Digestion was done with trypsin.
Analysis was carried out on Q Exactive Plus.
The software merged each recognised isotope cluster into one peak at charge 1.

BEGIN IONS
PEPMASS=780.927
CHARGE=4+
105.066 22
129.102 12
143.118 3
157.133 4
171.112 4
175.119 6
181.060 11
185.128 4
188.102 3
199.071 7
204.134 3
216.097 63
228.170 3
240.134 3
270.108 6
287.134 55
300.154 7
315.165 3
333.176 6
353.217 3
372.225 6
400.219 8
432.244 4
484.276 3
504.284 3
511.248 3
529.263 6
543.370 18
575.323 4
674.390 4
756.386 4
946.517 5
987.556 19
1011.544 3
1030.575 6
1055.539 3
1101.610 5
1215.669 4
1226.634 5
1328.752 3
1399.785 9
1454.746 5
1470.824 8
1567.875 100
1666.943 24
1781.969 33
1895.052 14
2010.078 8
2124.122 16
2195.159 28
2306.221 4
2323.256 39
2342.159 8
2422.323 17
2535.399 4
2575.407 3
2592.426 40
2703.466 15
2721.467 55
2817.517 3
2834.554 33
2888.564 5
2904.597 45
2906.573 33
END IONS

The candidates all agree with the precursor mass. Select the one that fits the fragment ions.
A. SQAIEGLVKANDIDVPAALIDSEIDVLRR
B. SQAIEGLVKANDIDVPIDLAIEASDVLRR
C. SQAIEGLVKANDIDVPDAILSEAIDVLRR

The answer is A, SQAIEGLVKANDIDVPAALIDSEIDVLRR. Series b and y, matched ions: 26 for A, 22 for B and 22 for C.

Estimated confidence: 99%
Peak labels: y1+ at 175.119, y4+ at 543.370, y8+ at 987.556, y10+ at 1215.669, y11+ at 1328.752, y12+ at 1399.785, y13+ at 1470.824, y14+ at 1567.875, y15+ at 1666.943, y16+ at 1781.969, y17+ at 1895.052, y18+ at 2010.078, y19+ at 2124.122, y20+ at 2195.159, y21+ at 2323.256, y22+ at 2422.323, y23+ at 2535.399, y24+ at 2592.426, y25+ at 2721.467, y26+ at 2834.554, b2+ at 216.097, b3+ at 287.134, b4+ at 400.219, b5+ at 529.263, b12+ at 1226.634, b14+ at 1454.746, y21-NH3+ at 2306.221, y24-NH3+ at 2575.407, y25-H2O+ at 2703.466, y26-NH3+ at 2817.517, y27-NH3+ at 2888.564, b2-NH3+ at 199.071, b3-NH3+ at 270.108, b5-H2O+ at 511.248, a2+ at 188.102, a4+ at 372.225, int. GL-CO at 143.118, int. AI-CO at 157.133, int. GL at 171.112, int. AI at 185.128, int. VK at 228.170, int. PAA at 240.134, int. IEG at 300.154, int. PAAL at 353.217